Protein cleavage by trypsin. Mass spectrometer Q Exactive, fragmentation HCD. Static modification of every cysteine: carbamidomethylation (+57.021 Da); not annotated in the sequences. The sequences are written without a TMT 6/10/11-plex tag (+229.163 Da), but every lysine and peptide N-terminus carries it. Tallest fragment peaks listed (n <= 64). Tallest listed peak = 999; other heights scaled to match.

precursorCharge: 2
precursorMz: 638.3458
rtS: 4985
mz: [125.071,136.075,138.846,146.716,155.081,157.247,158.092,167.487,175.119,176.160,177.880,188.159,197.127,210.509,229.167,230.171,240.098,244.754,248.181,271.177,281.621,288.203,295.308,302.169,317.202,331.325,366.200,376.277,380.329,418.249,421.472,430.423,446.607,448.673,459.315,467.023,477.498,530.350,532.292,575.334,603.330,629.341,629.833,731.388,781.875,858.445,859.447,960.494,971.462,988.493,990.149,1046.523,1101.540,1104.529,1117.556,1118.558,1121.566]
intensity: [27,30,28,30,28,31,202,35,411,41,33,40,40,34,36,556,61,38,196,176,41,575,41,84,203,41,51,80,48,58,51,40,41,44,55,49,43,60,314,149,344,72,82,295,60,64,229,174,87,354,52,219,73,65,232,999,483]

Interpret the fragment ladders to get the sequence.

For the precursor at m/z 638.3458 in charge state 2+, the neutral mass is 1274.677 Da.

Starting from water plus a proton (19.018), the y series reads from the C-terminus:
y1 175.119: +156.101 = R
y2 288.203: +113.084 = L/I
y(n) 858.445: +570.242 = an unread stretch
Remaining mass between the last y ion and MH+: 417.24 = a mass that would fit G + M, or S + T, after taking off the terminal +229.16

From the N-terminus, the b series, with one proton (1.007) as its origin:
b1 317.202: +316.195 = S with the terminal +229.16
b2 418.249: +101.047 = T
b3 532.292: +114.043 = N
b4 603.330: +71.038 = A
b5 731.388: +128.058 = Q
b6 859.447: +128.059 = Q
b7 988.493: +129.046 = E
The whole peptide (MH+ - H2O) lies 269.18 above the last b ion, matching a mass that would fit L/I + R

The matched sequence, STNAQQELR, has a theoretical mass of 1274.678 Da. The mass differences alone cannot distinguish L from I.

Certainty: 99%
Annotation: 175.119 y1 | 288.203 y2 | 858.445 y7 | 317.202 b1 | 418.249 b2 | 532.292 b3 | 603.330 b4 | 731.388 b5 | 859.447 b6 | 988.493 b7 | 158.092 y1-NH3 | 271.177 y2-NH3 | 971.462 b7-NH3 | 575.334 a4 | 960.494 a7 | 629.341 precursor-H2O 2+ | 629.833 precursor-NH3 2+ | 230.171 tag ion